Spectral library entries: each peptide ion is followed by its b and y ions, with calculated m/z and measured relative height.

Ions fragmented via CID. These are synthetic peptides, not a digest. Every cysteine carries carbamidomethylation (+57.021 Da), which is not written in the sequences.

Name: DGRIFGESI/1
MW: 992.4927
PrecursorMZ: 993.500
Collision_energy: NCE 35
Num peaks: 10
329.157 2 b3
442.241 1 b4
552.266 1 y5
589.309 1 b5
646.331 3 b6
665.350 1 y6
775.373 19 b7
821.452 2 y7
862.405 10 b8
878.473 100 y8

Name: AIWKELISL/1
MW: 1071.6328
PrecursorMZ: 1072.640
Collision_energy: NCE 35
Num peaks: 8
371.208 3 b3
499.303 2 b4
628.345 9 b5
702.440 2 y6
741.429 25 b6
854.513 100 b7
888.519 5 y7
941.545 35 b8

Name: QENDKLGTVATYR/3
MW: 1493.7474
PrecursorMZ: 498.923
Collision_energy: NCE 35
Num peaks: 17
255.637 1 y4²⁺
305.171 1 y5²⁺
338.182 2 y2
355.695 2 y6²⁺
439.230 8 y3
440.748 3 y8²⁺
487.178 89 b4
493.251 100 b9²⁺
504.795 1 y9²⁺
510.267 17 y4
528.770 1 b10²⁺
562.309 2 y10²⁺
609.336 4 y5
619.330 8 y11²⁺
683.852 1 y12²⁺
710.383 1 y6
767.405 3 y7

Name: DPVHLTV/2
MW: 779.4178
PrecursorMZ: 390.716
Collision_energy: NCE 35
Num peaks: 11
118.086 17 y1
213.087 7 b2
219.134 15 y2
312.155 5 b3
332.218 77 y3
333.203 22 y6²⁺
449.214 8 b4
469.277 11 y4
562.298 20 b5
568.345 18 y5
663.346 100 b6

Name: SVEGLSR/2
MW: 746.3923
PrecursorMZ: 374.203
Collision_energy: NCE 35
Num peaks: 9
175.119 2 y1
187.108 35 b2
262.151 6 y2
281.153 3 y5²⁺
316.150 9 b3
330.687 1 y6²⁺
432.257 22 y4
486.256 2 b5
561.299 100 y5

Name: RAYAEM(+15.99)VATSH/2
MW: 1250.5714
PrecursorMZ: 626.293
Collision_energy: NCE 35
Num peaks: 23
228.146 1 b2
243.109 31 y2
344.156 25 y3
369.666 9 b6²⁺
391.209 3 b3
415.194 21 y4
419.200 11 b7²⁺
454.718 7 b8²⁺
462.246 6 b4
505.242 9 b9²⁺
514.262 7 y5
548.242 3 y10²⁺
591.289 24 b5
661.297 9 y6
738.324 22 b6
790.340 2 y7
837.392 36 b7
861.377 3 y8
908.429 57 b8
1009.477 75 b9
1024.440 3 y9
1095.478 5 y10
1096.509 100 b10

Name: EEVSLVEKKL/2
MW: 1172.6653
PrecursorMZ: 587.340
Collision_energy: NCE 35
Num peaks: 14
259.092 33 b2
260.197 33 y2
388.292 67 y3
408.763 33 y7²⁺
458.297 67 y8²⁺
517.334 50 y4
521.793 67 b9²⁺
522.819 100 y9²⁺
558.277 33 b5
616.403 50 y5
729.487 17 y6
786.388 33 b7
816.519 50 y7
915.587 67 y8